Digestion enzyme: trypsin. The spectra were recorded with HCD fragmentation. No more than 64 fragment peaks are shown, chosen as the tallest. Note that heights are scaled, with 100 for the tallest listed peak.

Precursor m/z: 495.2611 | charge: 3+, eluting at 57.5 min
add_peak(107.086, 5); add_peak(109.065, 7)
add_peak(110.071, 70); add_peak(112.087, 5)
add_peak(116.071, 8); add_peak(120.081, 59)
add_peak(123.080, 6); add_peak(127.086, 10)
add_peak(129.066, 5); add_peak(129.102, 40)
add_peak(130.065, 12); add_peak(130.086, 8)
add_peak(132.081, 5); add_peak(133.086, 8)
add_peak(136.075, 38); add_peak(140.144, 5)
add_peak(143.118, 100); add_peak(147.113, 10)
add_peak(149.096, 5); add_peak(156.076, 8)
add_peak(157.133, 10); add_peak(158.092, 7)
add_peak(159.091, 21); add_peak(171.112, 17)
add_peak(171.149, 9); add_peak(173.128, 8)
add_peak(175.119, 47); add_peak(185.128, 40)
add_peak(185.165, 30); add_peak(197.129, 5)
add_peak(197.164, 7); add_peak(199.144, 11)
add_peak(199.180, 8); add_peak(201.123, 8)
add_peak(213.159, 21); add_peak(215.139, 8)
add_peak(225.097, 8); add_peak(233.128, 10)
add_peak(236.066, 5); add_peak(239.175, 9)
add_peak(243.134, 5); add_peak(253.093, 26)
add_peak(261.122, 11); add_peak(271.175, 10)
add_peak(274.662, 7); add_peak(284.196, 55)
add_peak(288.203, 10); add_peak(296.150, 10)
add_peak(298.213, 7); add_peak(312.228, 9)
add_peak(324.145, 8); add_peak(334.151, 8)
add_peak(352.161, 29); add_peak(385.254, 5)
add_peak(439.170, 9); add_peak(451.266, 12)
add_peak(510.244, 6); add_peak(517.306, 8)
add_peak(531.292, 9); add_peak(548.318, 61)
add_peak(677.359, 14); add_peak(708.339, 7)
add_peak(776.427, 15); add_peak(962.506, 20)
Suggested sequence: GLVDHWVEPYLR [confident]
Modified residues: none
Chemical formula: C70H102N18O18
Matched intensity: 59%
Bond coverage: 8 of 11
Residues whose order the peaks leave open: G1-L2, V3-H5
Assignments: immonium H = 110.071; immonium R-NH3 = 112.087; immonium Y = 136.075; a2 = 143.118; y1-NH3 = 158.092; immonium W = 159.091; b2 = 171.112; y1 = 175.119; int. LV-CO = 185.165; int. LV = 213.159; int. DH-CO = 225.097; int. PY-CO = 233.128; int. DH = 253.093; int. PY = 261.122; y2-NH3 = 271.175; y4²⁺ = 274.662; y2 = 288.203; int. HW-CO = 296.150; int. HW = 324.145; int. VDH = 352.161; int. DHW = 439.170; y3 = 451.266; y4-NH3 = 531.292; y4 = 548.318; y5 = 677.359; b6 = 708.339; y6 = 776.427; y7 = 962.506